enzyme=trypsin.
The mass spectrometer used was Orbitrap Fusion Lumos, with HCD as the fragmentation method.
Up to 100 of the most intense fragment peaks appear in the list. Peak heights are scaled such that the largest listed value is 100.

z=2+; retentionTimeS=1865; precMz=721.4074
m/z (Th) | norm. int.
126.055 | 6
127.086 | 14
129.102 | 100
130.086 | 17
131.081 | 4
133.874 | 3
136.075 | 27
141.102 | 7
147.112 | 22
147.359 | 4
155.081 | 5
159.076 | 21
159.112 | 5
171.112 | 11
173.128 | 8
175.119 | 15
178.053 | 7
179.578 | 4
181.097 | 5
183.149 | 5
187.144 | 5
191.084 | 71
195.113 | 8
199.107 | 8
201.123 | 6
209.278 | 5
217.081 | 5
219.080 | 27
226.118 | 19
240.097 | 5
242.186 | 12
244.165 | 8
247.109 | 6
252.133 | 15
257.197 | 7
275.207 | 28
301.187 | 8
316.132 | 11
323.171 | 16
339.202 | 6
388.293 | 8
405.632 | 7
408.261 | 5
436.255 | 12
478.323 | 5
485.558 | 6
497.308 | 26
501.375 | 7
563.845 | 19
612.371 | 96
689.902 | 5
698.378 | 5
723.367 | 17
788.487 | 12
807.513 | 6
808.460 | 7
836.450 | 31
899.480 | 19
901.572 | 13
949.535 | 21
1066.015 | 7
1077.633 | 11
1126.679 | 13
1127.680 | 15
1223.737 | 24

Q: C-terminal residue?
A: Lysine, i.e. K.

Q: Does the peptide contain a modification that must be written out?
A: Yes, it has oxidation on M1.

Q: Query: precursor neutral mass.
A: Neutral mass: 1440.800 Da; formula: (m/z − 1.00728) × 2.

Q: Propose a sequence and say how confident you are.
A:
#1 M(+15.99)APPQISAEILKK | 99%

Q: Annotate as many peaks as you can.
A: y1-H2O 129.10, y1-NH3 130.09, y1 147.11, b2-CH4SO 155.08, a2 191.08, b2 219.08, b3-CH4SO 252.13, y2-H2O 257.20, y2 275.21, b3 316.13, internal PPQ 323.17, internal PQI 339.20, y3 388.29, internal PPQI 436.26, y4 501.38, y10(2+) 563.85, y11(2+) 612.37, y7 788.49, y8 901.57, y10 1126.68, y10 M+1 1127.68, y11 1223.74

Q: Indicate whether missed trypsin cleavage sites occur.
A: 1 (after K12).

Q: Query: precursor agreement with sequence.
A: By calculation the m/z is 721.4078, which means an error of -0.5 ppm.